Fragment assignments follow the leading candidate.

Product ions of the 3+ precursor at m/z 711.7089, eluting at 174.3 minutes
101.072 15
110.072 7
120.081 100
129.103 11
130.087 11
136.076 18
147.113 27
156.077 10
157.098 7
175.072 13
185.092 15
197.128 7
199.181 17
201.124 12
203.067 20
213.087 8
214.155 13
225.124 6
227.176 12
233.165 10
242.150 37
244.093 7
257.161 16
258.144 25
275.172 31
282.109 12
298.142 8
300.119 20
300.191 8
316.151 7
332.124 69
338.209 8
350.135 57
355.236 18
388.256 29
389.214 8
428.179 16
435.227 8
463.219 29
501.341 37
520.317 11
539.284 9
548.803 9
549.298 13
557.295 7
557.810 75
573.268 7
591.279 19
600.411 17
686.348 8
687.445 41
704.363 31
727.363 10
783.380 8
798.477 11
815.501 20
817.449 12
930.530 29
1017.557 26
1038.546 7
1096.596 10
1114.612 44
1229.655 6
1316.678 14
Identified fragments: {"147.113": "y1", "275.172": "y2", "388.256": "y3", "501.341": "y4", "600.411": "y5", "687.445": "y6", "815.501": "y7", "930.530": "y8", "1017.557": "y9", "1114.612": "y10", "557.810": "y10++", "1316.678": "y12", "203.067": "b2", "350.135": "b3", "463.219": "b4", "591.279": "b5", "704.363": "b6", "817.449": "b7", "129.103": "y1-H2O", "130.087": "y1-NH3", "257.161": "y2-H2O", "258.144": "y2-NH3", "798.477": "y7-NH3", "1096.596": "y10-H2O", "548.803": "y10-H2O++", "549.298": "y10-NH3++", "332.124": "b3-H2O", "573.268": "b5-H2O", "686.348": "b6-H2O", "175.072": "a2", "435.227": "a4", "157.098": "internal PS-CO", "185.092": "internal PS", "199.181": "internal LL-CO", "201.124": "internal LS", "213.087": "internal DP", "214.155": "internal IQ-CO", "227.176": "internal LL", "242.150": "internal IQ", "244.093": "internal DQ", "282.109": "internal SDP-H2O", "298.142": "internal LSD-H2O", "300.119": "internal SDP", "300.191": "internal SVL", "316.151": "internal LSD", "355.236": "internal IQL", "428.179": "internal PSDQ", "101.072": "imm Q", "120.081": "imm F"}
What it could be: {"DSFIQLLSDPSDQSVLIQK": "secure"}
Error: +2.2 ppm; Bonds covered: 16 of 18; From protein: Importin 7 (IPO7, A0A8V0ZGU8); Order not shown by the fragments: D1-S2, S8-D9

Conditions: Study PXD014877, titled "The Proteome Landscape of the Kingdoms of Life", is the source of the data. Cleavage enzyme: trypsin. Instrument and fragmentation method: Q Exactive, HCD.